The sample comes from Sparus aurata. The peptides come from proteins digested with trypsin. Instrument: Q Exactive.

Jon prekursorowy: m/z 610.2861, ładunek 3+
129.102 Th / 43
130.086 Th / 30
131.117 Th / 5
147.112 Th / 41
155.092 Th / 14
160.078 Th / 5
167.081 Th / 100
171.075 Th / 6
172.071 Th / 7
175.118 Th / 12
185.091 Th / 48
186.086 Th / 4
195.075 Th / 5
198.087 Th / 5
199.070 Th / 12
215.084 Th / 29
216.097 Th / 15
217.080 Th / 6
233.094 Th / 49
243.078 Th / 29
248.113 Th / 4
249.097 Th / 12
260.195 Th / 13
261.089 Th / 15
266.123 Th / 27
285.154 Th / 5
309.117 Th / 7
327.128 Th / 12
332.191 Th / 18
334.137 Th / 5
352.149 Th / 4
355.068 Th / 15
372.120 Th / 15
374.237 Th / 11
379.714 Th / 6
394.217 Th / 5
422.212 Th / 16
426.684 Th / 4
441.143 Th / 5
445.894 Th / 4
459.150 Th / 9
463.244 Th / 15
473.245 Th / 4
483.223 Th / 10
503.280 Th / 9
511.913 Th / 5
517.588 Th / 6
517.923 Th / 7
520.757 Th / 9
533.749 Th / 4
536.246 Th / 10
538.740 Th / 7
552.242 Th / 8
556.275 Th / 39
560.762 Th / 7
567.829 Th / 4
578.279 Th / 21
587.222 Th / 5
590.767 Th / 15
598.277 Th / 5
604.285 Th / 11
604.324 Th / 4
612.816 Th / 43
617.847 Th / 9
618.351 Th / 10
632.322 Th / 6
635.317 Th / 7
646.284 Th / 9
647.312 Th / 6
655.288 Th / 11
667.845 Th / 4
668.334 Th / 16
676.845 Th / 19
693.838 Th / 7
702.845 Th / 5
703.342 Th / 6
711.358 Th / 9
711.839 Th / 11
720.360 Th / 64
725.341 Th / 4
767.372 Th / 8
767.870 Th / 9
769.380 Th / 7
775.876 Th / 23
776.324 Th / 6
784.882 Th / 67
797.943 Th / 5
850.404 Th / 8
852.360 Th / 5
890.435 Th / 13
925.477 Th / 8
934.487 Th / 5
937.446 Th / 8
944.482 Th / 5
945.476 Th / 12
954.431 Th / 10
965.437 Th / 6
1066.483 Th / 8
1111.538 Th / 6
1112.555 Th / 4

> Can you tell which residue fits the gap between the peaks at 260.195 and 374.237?
Gap: 114.042 | Match: asparagine (N) | Residue mass: 114.043

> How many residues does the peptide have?
Residues: 15.

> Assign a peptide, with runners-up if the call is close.
EMESQLADRHEENLK 99%

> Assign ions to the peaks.
129.10: y1-H2O, 130.09: y1-NH3, 147.11: y1, 198.09: int SQ-H2O, 199.07: int ES-H2O, 216.10: int SQ, 217.08: int ES, 233.09: a2, 243.08: b2-H2O, 260.20: y2, 261.09: b2, 372.12: b3-H2O, 374.24: y3, 459.15: b4-H2O, 463.24: y7++, 503.28: y4, 520.76: y8++, 556.28: y9++, 604.29: parent-H2O+++, 612.82: y10++, 632.32: y5, 667.85: y11-H2O++, 668.33: y11-NH3++, 676.85: y11++, 711.36: y12-H2O++, 720.36: y12++, 769.38: y6, 775.88: y13-H2O++, 776.32: b13-H2O++, 784.88: y13++, 850.40: y14++, 925.48: y7, 1111.54: y9